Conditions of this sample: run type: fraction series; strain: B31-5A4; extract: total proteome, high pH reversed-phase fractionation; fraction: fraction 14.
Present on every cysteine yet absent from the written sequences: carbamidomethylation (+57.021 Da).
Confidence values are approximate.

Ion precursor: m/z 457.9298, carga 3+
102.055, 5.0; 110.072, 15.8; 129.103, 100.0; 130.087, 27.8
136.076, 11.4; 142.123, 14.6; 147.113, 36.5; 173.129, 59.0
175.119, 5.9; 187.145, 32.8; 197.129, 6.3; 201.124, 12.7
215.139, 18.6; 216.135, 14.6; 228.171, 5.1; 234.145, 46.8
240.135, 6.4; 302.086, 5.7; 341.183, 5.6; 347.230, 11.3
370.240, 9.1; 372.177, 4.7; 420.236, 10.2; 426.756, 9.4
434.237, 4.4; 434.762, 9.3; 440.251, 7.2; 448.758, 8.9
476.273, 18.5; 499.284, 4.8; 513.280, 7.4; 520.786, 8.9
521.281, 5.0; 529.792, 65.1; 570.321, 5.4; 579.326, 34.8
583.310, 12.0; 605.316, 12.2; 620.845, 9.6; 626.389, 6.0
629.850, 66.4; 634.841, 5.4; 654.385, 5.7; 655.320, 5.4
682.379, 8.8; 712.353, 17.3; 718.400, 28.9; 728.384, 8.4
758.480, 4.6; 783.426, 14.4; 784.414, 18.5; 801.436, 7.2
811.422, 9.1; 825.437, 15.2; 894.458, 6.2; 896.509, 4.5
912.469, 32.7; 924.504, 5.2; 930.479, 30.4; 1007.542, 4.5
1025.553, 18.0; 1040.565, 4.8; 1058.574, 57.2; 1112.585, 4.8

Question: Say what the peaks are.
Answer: y1-18 129.10, y1-17 130.09, y1 147.11, y3 347.23, b7 712.35, b8 825.44, b9-18 894.46, b9 912.47, b10-18 1007.54, b10 1025.55, b11 1112.59

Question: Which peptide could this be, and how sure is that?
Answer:
#1 [Acetyl]-LPGN[Deamidated]ISSLSLSIK (prob. 0.99)

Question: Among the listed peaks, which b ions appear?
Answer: b7, b8, b9, b10 and b11.